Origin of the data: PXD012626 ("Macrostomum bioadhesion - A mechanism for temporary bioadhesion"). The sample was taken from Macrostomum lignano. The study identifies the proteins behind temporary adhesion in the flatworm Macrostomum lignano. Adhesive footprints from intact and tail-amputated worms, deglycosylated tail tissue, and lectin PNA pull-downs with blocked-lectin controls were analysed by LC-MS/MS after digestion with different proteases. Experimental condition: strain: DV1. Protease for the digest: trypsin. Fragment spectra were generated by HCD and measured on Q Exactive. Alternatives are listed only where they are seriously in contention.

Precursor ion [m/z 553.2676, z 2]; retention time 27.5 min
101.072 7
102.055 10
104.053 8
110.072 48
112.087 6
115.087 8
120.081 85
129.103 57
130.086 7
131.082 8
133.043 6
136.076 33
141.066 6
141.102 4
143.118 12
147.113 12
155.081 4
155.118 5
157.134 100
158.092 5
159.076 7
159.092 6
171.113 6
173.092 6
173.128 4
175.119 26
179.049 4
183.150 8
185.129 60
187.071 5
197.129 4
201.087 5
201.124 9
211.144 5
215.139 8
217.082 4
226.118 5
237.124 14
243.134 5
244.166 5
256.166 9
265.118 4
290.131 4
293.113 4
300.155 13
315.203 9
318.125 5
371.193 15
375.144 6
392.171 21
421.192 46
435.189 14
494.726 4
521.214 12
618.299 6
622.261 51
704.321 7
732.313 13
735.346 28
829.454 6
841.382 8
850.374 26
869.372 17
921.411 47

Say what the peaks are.
y1 +R	175.119
y3 +GC[Carbamidomethyl]	392.171
y4 +E	521.214
y5 +T	622.261
y6 +I	735.346
y7 +D	850.374
y8 +A	921.411
b2 +AL	185.129
b3 +A	256.166
b4 +D	371.193
y1-NH3	158.092
y2-NH3	318.125
y3-NH3	375.144
a2	157.134
internal AD-CO	159.076
internal AD	187.071
internal IT-H2O	197.129
internal IT	215.139
internal LAD	300.155
Imm-E	102.055
Imm-R-NH3	112.087
Imm-C(cam)	133.043

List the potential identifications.
ALADITEGC[Carbamidomethyl]R, 99%

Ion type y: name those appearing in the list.
y1, y3, y4, y5, y6, y7 and y8.

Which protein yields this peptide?
methylmalonyl-CoA mutase (A0A1I8GLJ5), residues 532 to 541 (not unique: other genes encoding it, 5).